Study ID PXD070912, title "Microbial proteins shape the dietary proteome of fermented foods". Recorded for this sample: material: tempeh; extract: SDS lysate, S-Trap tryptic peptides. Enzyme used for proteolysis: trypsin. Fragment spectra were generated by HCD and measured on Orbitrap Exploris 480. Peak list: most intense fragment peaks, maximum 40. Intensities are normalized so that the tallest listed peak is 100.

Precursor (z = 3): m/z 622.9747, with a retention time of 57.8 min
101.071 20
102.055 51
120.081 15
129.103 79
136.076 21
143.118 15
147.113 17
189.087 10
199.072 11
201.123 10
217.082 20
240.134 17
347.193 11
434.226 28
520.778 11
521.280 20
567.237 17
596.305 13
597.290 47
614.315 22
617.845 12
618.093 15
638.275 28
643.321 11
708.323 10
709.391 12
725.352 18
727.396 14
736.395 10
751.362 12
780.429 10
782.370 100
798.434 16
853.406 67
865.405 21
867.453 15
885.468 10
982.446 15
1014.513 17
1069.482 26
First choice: EKLQDIASEAGQYSAEK
Certainty: near certain, 99%
Not ruled out: n/a
PTMs: none
Molecular formula: C79H127N21O31
Monoisotopic mass: 1865.9007 Da
Cleavages seen: 11 of 16
Precursor neutral mass: 1865.902 Da
Interpreted peaks: 101.07 is immonium Q, 102.06 is a(1), 129.10 is y(1)-H2O, 136.08 is immonium Y, 147.11 is y(1), 189.09 is int SE-CO, 199.07 is int SE-H2O, 217.08 is int SE, 240.13 is b(2)-H2O, 347.19 is y(3), 434.23 is y(4), 596.31 is b(5)-H2O, 597.29 is y(5), 614.32 is b(5), 708.32 is y(6)-NH3, 709.39 is b(6)-H2O, 725.35 is y(6), 727.40 is b(6), 780.43 is b(7)-H2O, 782.37 is y(7), 798.43 is b(7), 853.41 is y(8), 867.45 is b(8)-H2O, 885.47 is b(8), 982.45 is y(9), 1014.51 is b(9), 1069.48 is y(10)
Probably co-isolated: KKMEKELINLATMC[Carbamidomethyl]R [z=3] - 567.24 is y(4), 638.28 is y(5), 751.36 is y(6), 865.41 is y(7)